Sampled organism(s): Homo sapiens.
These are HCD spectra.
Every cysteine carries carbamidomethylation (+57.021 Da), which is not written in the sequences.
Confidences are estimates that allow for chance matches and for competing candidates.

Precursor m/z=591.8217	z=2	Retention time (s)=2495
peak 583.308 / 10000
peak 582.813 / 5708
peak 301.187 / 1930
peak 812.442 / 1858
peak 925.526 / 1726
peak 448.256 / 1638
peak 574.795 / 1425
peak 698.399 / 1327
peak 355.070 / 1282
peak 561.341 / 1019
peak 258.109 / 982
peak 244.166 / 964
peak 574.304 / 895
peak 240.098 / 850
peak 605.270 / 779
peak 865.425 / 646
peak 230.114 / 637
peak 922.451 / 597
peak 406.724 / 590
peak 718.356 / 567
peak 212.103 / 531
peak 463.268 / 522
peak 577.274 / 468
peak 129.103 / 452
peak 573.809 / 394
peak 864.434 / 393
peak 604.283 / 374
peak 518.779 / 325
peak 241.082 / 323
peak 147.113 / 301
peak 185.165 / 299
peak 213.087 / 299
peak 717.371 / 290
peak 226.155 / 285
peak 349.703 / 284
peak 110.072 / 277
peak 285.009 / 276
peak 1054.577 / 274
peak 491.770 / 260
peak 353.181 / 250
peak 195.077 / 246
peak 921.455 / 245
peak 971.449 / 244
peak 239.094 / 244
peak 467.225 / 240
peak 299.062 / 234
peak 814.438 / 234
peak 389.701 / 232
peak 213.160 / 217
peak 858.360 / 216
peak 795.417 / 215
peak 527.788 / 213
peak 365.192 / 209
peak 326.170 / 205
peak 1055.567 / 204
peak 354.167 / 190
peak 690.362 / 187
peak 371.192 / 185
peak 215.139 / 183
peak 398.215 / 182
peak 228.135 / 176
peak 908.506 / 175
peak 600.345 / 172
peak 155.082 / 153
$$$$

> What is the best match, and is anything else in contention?
QEINHLFGPK [secure, 99%]

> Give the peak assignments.
immonium H 110.072
y1-18 129.103
y1 147.113
int(GP) 155.082
y2-18 226.155
int(IN) 228.135
a2 230.114
b2-18 240.098
b2-17 241.082
y2 244.166
b2 258.109
y3 301.187
y6^2 349.703
b3-18 353.181
b3-17 354.167
int(INH) 365.192
b3 371.192
y7-17^2 398.215
y7^2 406.724
y4 448.256
y8^2 463.268
b4-18 467.225
y9-18^2 518.779
y9^2 527.788
y5 561.341
p-18^2 582.813
p-17^2 583.308
b5-18 604.283
b5-17 605.270
y6 698.399
b6-18 717.371
b6-17 718.356
y7-17 795.417
y7 812.442
b7-18 864.434
b7-17 865.425
y8-17 908.506
b8-18 921.455
b8-17 922.451
y8 925.526
y9 1054.577

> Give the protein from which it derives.
Aspartoacylase (ASPA, P45381), residues 94 to 103.

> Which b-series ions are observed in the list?
b2 and b3.